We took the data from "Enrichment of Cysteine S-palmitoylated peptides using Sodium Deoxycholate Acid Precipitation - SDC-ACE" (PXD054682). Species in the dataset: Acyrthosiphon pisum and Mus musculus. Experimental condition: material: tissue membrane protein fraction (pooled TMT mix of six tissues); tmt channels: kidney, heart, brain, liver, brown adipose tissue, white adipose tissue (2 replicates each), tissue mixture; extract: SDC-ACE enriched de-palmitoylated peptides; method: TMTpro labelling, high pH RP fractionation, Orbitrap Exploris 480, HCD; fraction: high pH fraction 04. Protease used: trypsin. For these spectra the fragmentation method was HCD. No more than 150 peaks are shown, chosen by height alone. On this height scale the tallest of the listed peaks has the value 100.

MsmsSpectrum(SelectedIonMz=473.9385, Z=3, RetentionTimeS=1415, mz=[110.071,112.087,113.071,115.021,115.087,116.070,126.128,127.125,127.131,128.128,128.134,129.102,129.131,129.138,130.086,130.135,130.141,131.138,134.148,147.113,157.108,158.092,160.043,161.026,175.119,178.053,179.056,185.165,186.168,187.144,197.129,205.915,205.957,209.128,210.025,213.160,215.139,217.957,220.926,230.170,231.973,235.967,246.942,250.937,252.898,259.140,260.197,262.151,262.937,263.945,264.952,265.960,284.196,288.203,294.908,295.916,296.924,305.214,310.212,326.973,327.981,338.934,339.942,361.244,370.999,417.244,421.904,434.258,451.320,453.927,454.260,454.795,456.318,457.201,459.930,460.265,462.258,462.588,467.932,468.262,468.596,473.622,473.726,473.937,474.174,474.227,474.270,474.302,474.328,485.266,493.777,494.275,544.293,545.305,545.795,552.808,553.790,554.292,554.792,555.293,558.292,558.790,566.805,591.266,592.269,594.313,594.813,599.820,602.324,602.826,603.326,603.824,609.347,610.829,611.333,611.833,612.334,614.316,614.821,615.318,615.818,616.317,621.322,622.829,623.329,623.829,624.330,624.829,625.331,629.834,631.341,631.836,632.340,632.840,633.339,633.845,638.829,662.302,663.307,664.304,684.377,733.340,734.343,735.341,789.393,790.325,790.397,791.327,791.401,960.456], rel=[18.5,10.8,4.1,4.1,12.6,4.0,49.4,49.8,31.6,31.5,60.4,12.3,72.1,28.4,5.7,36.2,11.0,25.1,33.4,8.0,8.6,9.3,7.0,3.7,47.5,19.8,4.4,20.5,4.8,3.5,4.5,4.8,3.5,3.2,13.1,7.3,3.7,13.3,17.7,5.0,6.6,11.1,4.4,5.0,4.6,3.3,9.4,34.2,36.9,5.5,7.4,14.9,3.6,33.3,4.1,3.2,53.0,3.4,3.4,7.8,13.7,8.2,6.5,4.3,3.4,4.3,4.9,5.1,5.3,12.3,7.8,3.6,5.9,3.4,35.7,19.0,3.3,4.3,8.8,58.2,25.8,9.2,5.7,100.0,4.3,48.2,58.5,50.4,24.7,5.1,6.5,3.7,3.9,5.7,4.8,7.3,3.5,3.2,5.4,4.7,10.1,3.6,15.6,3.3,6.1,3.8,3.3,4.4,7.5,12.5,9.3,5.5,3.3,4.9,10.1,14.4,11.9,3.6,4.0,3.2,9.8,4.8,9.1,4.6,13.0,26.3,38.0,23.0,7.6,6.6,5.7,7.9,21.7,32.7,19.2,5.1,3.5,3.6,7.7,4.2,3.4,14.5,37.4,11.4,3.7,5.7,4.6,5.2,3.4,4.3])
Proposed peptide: [+304.2071]-ERERQELR (98%)
Modifications: a TMTpro tag on the N-terminus; Elemental formula: C52[13C]7H103N19[15N]2O19; Monoisotopic mass: 1418.7915 Da
Fragment assignments:
112.087	imm(R-17)
126.128	reporter ion
127.125	reporter ion
127.131	reporter ion
128.128	reporter ion
128.134	reporter ion
129.131	reporter ion
129.138	reporter ion
130.135	reporter ion
130.141	reporter ion
131.138	reporter ion
134.148	reporter ion
157.108	y1-18
158.092	y1-17
175.119	y1
209.128	y3(2+)
288.203	y2
305.214	intact tag
417.244	y3
434.258	b1
467.932	precursor-18(3+)
468.262	precursor-17(3+)
468.596	precursor-17(3+) M+1
473.937	precursor(3+)
474.270	precursor(3+) M+1
485.266	y7-17(2+)
493.777	y7(2+)
494.275	y7(2+) M+1
545.305	y4
558.292	b6-17(2+)
558.790	b6-17(2+) M+1
566.805	b6(2+)
684.377	y5-17